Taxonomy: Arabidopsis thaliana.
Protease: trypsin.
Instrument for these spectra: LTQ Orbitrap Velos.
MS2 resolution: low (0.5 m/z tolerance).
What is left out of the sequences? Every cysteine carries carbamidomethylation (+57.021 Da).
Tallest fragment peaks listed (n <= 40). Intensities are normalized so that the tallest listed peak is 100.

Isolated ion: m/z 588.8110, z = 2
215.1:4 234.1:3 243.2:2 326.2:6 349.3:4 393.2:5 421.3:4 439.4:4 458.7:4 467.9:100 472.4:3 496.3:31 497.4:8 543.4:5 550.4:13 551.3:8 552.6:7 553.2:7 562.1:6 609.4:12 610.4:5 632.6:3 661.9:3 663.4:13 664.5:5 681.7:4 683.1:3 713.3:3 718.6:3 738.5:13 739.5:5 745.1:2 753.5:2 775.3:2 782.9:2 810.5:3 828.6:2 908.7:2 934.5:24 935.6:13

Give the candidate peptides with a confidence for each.
ELPVEIFDSK
Confidence: 99%

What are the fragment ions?
y2+	234.1
y3+	349.3
y4+	496.3
y5+	609.4
y6+	738.5
y8+	934.5
y8++	467.9
b2+	243.2
b4+	439.4
b7+	828.6
b4-H2O+	421.3
b5-H2O+	550.4
b6-H2O+	663.4
b7-H2O+	810.5
a2+	215.1
y4+ isotope	497.4
y5+ isotope	610.4
b6-H2O+ isotope	664.5
y6+ isotope	739.5
y8+ isotope	935.6

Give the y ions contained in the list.
y2, y3, y4, y5, y6 and y8.

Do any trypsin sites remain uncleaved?
None.